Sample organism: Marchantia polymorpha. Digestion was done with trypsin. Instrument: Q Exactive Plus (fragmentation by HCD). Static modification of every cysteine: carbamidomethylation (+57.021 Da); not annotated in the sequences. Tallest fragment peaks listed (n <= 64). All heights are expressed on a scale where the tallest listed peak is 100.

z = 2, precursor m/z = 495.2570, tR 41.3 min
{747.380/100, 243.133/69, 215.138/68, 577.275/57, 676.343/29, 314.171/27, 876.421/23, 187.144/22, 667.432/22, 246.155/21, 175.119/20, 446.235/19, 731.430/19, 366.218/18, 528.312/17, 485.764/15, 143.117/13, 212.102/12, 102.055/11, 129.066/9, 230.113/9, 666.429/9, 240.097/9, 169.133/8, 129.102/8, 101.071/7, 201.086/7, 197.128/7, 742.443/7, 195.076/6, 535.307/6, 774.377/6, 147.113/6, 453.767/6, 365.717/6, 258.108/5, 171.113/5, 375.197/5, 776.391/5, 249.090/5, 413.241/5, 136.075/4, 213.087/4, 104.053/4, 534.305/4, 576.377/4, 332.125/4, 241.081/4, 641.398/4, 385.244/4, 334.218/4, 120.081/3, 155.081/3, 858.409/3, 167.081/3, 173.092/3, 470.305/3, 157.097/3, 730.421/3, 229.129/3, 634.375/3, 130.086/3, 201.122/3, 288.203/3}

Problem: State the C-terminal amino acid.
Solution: Arginine (R)

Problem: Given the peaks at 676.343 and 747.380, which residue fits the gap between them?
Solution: The distance between the peaks is 71.037, which fits the residue mass of alanine (A), 71.037.

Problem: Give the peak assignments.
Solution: Imm-E = 102.06, Imm-M = 104.05, int AV-CO = 143.12, int AV = 171.11, int EA-CO = 173.09, y1 = 175.12, int EA = 201.09, a2 = 215.14, y2-NH3 = 229.13, b2 = 243.13, y2 = 246.16, b3 = 314.17, int MAE = 332.13, y3 = 375.20, a4 = 385.24, b4 = 413.24, y4 = 446.24, y5 = 577.28, y6 = 676.34, y7 = 747.38, y8-H2O = 858.41, y8 = 876.42

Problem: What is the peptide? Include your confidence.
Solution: LEAVMAEAR (prob. 99%)